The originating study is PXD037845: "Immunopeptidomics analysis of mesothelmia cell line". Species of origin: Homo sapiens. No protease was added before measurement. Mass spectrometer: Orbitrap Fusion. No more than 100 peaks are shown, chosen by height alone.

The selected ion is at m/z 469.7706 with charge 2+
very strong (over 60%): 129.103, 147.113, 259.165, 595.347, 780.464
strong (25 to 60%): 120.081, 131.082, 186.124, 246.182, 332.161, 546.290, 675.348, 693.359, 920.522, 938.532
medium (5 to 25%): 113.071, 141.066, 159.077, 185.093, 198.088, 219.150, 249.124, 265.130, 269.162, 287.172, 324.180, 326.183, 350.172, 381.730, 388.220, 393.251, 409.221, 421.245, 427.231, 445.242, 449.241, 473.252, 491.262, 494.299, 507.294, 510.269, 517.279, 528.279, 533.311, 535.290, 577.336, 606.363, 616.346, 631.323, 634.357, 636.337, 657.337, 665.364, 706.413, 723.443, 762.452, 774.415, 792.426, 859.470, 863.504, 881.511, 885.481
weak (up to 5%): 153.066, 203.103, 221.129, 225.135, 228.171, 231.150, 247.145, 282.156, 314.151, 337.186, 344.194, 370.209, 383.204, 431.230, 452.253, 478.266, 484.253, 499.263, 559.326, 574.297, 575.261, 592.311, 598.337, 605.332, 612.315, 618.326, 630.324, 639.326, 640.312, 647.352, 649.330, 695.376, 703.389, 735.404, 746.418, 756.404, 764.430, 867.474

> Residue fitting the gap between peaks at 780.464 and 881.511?
A residue mass of 101.048, that of threonine (T), matches the observed gap of 101.047.

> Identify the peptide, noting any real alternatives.
GTGKTTFVK
Match confidence: very high, 99%

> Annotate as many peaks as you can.
120.081 Imm-F, 129.103 y1-H2O+, 131.082 a2+, 141.066 b2-H2O+, 147.113 y1+, 159.077 b2+, 185.093 internal TT-H2O, 186.124 internal GK, 198.088 b3-H2O+, 203.103 internal TT, 219.150 internal FV-CO, 221.129 internal TF-CO, 228.171 y2-H2O+, 246.182 y2+, 247.145 internal FV, 249.124 internal TF, 269.162 internal TGK-H2O, 287.172 internal TGK, 326.183 b4-H2O+, 332.161 internal TTF-H2O, 344.194 b4+, 350.172 internal TTF, 381.730 y7-H2O++, 388.220 internal TGKT, 393.251 y3+, 427.231 b5-H2O+, 445.242 b5+, 449.241 internal TTFV, 478.266 internal KTTF, 494.299 y4+, 528.279 b6-H2O+, 546.290 b6+, 577.336 y5-H2O+, 595.347 y5+, 665.364 a7+, 675.348 b7-H2O+, 693.359 b7+, 706.413 y6-NH3+, 723.443 y6+, 762.452 y7-H2O+, 764.430 a8+, 774.415 b8-H2O+, 780.464 y7+, 792.426 b8+, 863.504 y8-H2O+, 881.511 y8+, 938.532 precursor+